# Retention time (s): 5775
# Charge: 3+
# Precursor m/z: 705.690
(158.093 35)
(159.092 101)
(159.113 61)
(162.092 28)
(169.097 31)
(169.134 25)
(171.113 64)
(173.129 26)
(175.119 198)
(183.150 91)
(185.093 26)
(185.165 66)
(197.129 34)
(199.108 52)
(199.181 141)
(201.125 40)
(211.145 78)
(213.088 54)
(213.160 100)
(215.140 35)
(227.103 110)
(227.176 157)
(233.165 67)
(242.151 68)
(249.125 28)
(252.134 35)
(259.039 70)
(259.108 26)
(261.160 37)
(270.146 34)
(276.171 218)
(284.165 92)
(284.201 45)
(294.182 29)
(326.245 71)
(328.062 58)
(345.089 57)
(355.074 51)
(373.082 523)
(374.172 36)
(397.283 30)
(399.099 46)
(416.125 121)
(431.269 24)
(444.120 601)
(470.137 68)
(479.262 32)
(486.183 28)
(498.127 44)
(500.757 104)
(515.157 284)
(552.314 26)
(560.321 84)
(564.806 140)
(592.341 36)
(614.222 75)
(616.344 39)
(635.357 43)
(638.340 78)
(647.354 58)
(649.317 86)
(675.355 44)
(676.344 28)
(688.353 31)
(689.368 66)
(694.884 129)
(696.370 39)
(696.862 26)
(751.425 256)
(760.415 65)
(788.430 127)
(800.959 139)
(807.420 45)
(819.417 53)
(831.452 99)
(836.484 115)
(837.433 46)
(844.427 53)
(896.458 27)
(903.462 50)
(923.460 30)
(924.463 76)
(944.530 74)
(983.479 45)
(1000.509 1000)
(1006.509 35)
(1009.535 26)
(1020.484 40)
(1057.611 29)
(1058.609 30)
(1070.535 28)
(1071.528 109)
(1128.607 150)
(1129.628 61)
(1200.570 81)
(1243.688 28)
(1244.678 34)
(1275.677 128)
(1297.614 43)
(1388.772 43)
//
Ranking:
* C(+39.99)DNAAVILFKPDLDEQKR (likely, 75%)
Observed mass: 2114.048 Da
Ion assignments:
| m/z | ion |
|---|---|
| 158.093 | y1-NH3 |
| 171.113 | internal-AV |
| 175.119 | y1 |
| 185.093 | internal-PD-CO |
| 185.165 | internal-VI-CO |
| 199.181 | internal-IL-CO |
| 213.088 | internal-PD |
| 213.160 | internal-VI |
| 227.176 | internal-IL |
| 233.165 | internal-LF-CO |
| 242.151 | internal-AAV |
| 259.039 | b2 |
| 261.160 | internal-LF |
| 276.171 | internal-FK |
| 326.245 | internal-VIL |
| 345.089 | a3 |
| 355.074 | b3-H2O |
| 373.082 | b3 |
| 397.283 | internal-AVIL |
| 416.125 | a4 |
| 431.269 | y3 |
| 444.120 | b4 |
| 498.127 | b5-NH3 |
| 500.757 | y8²⁺ |
| 515.157 | b5 |
| 560.321 | y4 |
| 564.806 | y9²⁺ |
| 614.222 | b6 |
| 638.340 | y10²⁺ |
| 694.884 | y11²⁺ |
| 751.425 | y12²⁺ |
| 788.430 | y6 |
| 800.959 | y13²⁺ |
| 836.484 | y14²⁺ |
| 903.462 | y7 |
| 983.479 | y8-NH3 |
| 1000.509 | y8 |
| 1128.607 | y9 |
| 1275.677 | y10 |
| 1388.772 | y11 |

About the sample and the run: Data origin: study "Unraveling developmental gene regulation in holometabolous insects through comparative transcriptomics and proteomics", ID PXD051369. The biological source of the sample is Bombyx mori. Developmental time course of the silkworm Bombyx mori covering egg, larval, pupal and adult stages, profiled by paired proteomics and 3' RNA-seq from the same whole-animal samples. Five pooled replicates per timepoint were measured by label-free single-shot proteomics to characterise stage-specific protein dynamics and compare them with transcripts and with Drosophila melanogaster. Experimental condition: material: whole animal; time: pupa, day 3 post-pupation; stage: pupa. Proteins were proteolysed with trypsin. Mass spectrometer Orbitrap Exploris 480, fragmentation HCD.